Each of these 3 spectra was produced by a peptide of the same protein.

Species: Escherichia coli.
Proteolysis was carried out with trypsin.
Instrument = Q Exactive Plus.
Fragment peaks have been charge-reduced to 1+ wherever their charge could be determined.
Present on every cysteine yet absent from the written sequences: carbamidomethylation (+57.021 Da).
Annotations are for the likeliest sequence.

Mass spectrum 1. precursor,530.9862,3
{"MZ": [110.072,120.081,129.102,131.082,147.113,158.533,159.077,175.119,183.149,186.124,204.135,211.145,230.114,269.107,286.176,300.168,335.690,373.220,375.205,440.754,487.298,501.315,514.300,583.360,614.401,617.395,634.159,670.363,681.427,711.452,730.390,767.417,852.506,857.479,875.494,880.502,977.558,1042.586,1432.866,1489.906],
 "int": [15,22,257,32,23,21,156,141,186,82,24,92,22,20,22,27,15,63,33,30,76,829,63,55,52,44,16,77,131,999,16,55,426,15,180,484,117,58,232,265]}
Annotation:
m/z 147.113: y1
m/z 501.315: y4
m/z 614.401: y5
m/z 711.452: y6
m/z 617.395: y11(2+)
m/z 681.427: y12(2+)
m/z 1432.866: y13
m/z 1489.906: y14
m/z 159.077: b2
m/z 230.114: b3
m/z 670.363: b7
m/z 335.690: b7(2+)
m/z 767.417: b8
m/z 880.502: b9
m/z 440.754: b9(2+)
m/z 977.558: b10
m/z 129.102: y1-H2O
m/z 375.205: b8-H2O(2+)
m/z 131.082: a2
m/z 852.506: a9
m/z 183.149: int(PI-CO)
m/z 211.145: int(PI)
Candidate: TGAQVRGPIPLPTRK (prob. 99%)

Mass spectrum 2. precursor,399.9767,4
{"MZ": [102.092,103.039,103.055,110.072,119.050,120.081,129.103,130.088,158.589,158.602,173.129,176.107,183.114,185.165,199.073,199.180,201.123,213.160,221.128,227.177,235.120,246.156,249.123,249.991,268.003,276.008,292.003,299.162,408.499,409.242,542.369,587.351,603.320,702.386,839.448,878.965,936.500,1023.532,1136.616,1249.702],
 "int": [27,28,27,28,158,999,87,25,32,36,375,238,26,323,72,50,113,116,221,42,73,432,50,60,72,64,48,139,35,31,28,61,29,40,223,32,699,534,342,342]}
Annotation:
m/z 246.156: y2
m/z 603.320: y5
m/z 702.386: y6
m/z 839.448: y7
m/z 936.500: y8
m/z 1023.532: y9
m/z 1136.616: y10
m/z 1249.702: y11
m/z 249.123: b2
m/z 221.128: a2
m/z 173.129: int(TV-CO)
m/z 183.114: int(TV-H2O)
m/z 185.165: int(VL-CO)
m/z 199.180: int(LI-CO)
m/z 201.123: int(TV)
m/z 213.160: int(VL)
m/z 227.177: int(LI)
m/z 235.120: int(PH)
m/z 110.072: Imm-H
m/z 120.081: Imm-F
Candidate: FTVLISPHVNKDAR (prob. 99%)

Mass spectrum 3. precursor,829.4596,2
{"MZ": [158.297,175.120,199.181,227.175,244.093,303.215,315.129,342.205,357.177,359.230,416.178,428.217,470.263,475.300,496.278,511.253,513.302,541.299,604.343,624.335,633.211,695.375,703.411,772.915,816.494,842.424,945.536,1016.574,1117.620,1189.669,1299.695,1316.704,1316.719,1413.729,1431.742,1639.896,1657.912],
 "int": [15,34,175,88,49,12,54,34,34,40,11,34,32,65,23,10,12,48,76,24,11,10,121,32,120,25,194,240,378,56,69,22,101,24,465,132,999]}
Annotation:
m/z 175.120: y1
m/z 303.215: y2
m/z 475.300: y4
m/z 604.343: y5
m/z 703.411: y6
m/z 816.494: y7
m/z 945.536: y8
m/z 1016.574: y9
m/z 1117.620: y10
m/z 1316.719: y12
m/z 1431.742: y13
m/z 772.915: y14(2+)
m/z 227.175: b2
m/z 342.205: b3
m/z 470.263: b4
m/z 541.299: b5
m/z 842.424: b8
m/z 1299.695: y12-NH3
m/z 1413.729: y13-H2O
m/z 624.335: b6-H2O
m/z 695.375: b7-H2O
m/z 199.181: a2
m/z 513.302: a5
m/z 1657.912: p
m/z 244.093: int(DQ)
m/z 315.129: int(DQA)
m/z 357.177: int(IDQ)
m/z 416.178: int(DQAT)
m/z 428.217: int(IDQA)
Candidate: LIDQATAEIVETAKR (prob. 99%)

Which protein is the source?
Small ribosomal subunit protein uS10 (rpsJ, P0A7R7).

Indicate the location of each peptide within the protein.
LIDQATAEIVETAKR (17-31), TGAQVRGPIPLPTRK (32-46), FTVLISPHVNKDAR (49-62).

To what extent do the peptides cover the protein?
Covered: 44 of 103 residues = 43%.